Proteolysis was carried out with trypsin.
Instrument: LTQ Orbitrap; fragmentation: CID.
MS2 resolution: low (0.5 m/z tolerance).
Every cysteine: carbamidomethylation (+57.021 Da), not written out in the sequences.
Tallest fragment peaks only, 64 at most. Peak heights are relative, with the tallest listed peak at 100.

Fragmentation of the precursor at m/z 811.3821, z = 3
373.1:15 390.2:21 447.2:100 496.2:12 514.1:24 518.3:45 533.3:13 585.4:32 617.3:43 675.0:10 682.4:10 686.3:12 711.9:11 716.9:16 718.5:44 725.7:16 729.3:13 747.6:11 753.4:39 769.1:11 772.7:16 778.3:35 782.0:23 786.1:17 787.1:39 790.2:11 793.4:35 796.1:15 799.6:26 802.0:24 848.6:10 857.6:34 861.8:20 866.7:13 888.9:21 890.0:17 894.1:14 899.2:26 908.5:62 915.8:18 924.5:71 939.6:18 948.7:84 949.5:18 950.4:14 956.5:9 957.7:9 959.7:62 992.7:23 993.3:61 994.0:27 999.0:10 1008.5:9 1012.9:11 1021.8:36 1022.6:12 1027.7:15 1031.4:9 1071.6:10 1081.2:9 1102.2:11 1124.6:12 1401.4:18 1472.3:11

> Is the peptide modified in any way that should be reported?
No reportable modification.

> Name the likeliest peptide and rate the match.
- SSPEIAPSDVTDESEAVTVAGNEK (confidence 99%)

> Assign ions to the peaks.
447.2: y4 | 924.5: y18^2+ | 908.5: b18^2+ | 959.7: y19^2+ | 993.3: b20^2+ | 518.3: y5 | 718.5: y7 | 617.3: y6 | 1021.8: b21^2+ | 585.4: b6 | 799.6: b16-18^2+ or y8-18 | 514.1: b5 | 390.2: y3 | 725.7: y14^2+ | 496.2: b5-18 | 675.0: y13^2+ | 682.4: b7 | 1081.2: y21^2+

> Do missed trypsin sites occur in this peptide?
No missed sites.

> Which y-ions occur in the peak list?
y3, y4, y5, y6, y7, y13, y14, y18, y19 and y21.

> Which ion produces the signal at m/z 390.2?
The m/z 390.2 peak is y3, meaning the last 3 residues (NEK), charge 1+.

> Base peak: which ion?
The ion y4 accounts for m/z 447.2: the last 4 residues (GNEK), charge 1+.